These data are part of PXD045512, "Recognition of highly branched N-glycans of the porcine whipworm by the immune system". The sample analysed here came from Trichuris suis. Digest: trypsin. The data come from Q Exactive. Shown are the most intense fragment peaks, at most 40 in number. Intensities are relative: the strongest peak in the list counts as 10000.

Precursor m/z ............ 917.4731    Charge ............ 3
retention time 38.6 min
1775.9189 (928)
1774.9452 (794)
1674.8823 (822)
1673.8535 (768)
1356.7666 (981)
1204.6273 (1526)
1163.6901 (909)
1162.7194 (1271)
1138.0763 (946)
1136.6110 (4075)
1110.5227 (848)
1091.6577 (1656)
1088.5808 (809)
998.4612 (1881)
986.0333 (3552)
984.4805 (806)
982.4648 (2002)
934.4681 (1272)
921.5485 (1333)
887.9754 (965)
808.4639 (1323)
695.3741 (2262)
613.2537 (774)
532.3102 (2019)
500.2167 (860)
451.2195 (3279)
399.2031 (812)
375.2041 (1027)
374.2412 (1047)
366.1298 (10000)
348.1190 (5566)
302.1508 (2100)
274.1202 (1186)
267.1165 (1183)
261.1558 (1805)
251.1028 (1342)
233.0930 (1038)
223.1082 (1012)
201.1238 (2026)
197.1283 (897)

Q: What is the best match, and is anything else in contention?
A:
  YSDIPGFPVTSTEGHAGILLYGTLGGK: 99%

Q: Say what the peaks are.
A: y3 = 261.1558; y4 = 374.2412; y6 = 532.3102; y7 = 695.3741; y8 = 808.4639; y9 = 921.5485; y11 = 1091.6577; y14 = 1356.7666; y18 = 1774.9452; y18 2+ = 887.9754; y20 2+ = 986.0333; y23 2+ = 1136.6110; b2 = 251.1028; b3 = 366.1298; b2-H2O = 233.0930; b3-H2O = 348.1190; a2 = 223.1082; internal PV = 197.1283; internal VT = 201.1238; internal PGF = 302.1508; internal PGFP = 399.2031